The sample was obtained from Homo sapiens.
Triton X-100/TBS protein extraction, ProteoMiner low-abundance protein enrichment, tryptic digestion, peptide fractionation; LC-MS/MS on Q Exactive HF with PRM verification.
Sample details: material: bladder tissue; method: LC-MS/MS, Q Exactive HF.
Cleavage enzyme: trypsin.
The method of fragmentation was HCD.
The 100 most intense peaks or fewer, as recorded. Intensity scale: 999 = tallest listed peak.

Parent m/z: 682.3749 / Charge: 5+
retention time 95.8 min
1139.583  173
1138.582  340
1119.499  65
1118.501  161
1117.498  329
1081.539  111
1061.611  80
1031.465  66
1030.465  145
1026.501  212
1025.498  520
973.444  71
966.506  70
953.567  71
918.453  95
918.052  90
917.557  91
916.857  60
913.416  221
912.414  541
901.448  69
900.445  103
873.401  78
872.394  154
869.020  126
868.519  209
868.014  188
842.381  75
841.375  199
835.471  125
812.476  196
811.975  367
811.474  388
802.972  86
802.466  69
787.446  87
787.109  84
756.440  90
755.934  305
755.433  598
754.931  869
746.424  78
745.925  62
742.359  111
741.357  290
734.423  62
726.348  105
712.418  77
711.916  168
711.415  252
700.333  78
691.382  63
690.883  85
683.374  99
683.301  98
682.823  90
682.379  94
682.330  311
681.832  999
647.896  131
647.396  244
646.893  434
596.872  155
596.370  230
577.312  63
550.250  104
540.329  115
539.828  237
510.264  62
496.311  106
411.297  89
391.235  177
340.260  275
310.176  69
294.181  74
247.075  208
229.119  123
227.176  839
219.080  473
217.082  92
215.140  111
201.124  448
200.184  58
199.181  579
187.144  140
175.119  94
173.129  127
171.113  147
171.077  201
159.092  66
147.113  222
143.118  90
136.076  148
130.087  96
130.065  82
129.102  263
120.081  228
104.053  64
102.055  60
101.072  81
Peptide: EFKPTDISLQQSEAVILSETISPLRPQRPK 99%
Modifications: none | Elemental formula: C151H251N41O48 | Intensity explained: 39% | Cleavages seen: 11 of 29 | Source protein: Dedicator of cytokinesis protein 1 (DOCK1, Q14185) | Measured neutral mass: 3406.838 Da
Fragment ions: 101.07 = imm Q; 102.06 = a1; 120.08 = imm F; 129.10 = y1-H2O; 130.09 = y1-NH3; 147.11 = y1; 496.31 = y8^2+; 539.83 = y9^2+; 540.33 = y9^2+ M+1; 596.37 = y10^2+; 596.87 = y10^2+ M+1; 646.89 = y11^2+; 647.40 = y11^2+ M+1; 647.90 = y11^2+ M+2; 682.38 = precursor^5+; 700.33 = b6-H2O; 711.42 = y12^2+; 711.92 = y12^2+ M+1; 712.42 = y12^2+ M+2; 745.93 = y13-H2O^2+; 746.42 = y13-NH3^2+; 754.93 = y13^2+; 755.43 = y13^2+ M+1; 755.93 = y13^2+ M+2; 756.44 = y13^2+ M+3; 802.47 = y14-H2O^2+; 802.97 = y14-H2O^2+ M+1; 811.47 = y14^2+; 811.98 = y14^2+ M+1; 812.48 = y14^2+ M+2; 868.01 = y15^2+; 868.52 = y15^2+ M+1; 869.02 = y15^2+ M+2; 900.45 = b8-H2O; 901.45 = b8-H2O M+1; 917.56 = y16^2+; 918.05 = y16^2+ M+1; 918.45 = b8